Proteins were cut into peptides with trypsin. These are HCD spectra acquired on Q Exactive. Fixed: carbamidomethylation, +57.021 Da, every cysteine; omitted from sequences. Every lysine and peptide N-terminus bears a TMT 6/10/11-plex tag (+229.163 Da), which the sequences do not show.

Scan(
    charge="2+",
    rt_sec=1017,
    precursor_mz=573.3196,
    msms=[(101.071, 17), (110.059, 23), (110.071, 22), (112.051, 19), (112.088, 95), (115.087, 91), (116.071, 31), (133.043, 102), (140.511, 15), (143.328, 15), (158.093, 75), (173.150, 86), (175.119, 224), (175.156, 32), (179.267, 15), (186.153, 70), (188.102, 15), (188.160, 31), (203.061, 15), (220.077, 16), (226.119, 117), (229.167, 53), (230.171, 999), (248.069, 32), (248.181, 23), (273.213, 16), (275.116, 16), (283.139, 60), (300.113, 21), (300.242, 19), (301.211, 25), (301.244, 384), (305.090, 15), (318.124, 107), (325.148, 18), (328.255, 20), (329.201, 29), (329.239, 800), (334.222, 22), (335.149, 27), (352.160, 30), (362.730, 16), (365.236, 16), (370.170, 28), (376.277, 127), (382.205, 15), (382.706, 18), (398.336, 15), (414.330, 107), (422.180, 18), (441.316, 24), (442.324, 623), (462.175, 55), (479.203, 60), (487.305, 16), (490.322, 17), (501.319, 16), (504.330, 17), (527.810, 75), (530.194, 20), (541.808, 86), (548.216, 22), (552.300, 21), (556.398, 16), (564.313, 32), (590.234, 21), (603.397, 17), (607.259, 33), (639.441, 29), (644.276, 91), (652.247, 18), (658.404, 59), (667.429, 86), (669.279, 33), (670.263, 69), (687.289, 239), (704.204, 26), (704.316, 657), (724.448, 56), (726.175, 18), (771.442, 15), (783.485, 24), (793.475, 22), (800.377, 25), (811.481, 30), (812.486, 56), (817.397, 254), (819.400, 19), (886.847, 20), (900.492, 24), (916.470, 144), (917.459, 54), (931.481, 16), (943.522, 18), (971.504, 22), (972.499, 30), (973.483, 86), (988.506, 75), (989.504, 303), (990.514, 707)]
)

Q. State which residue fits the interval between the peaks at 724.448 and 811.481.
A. Difference 87.033, in line with serine (S) (residue mass 87.032).

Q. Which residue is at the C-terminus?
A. R (arginine).

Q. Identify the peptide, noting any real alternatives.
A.
- VIPQGSCR: confident

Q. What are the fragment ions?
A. immonium Q (101.071), immonium R-17 (112.088), immonium C(cam) (133.043), y1-17 (158.093), y1 (175.119), internal PQ (226.119), tag ion (230.171), internal SC (248.069), internal PQG (283.139), a1 (301.244), internal GSC (305.090), y2-17 (318.124), b1 (329.239), y2 (335.149), internal PQGS (370.170), a2 (414.330), y3 (422.180), b2 (442.324), y4-17 (462.175), y4 (479.203), precursor-18^2 (564.313), y5-17 (590.234), y5 (607.259), a4 (639.441), b4 (667.429), y6-17 (687.289), y6 (704.316), b5 (724.448), b6-18 (793.475), y7-17 (800.377), b6 (811.481), y7 (817.397), a7 (943.522), b7 (971.504)

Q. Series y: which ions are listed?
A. y1, y2, y3, y4, y5, y6 and y7.

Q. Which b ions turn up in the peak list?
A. b1, b2, b4, b5, b6 and b7.

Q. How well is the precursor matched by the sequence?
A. Compared with the calculated m/z (573.3186), the error amounts to +1.8 ppm.

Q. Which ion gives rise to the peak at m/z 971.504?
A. Peak at m/z 971.504, assigned b7: the first 7 residues (VIPQGSC), charge 1+.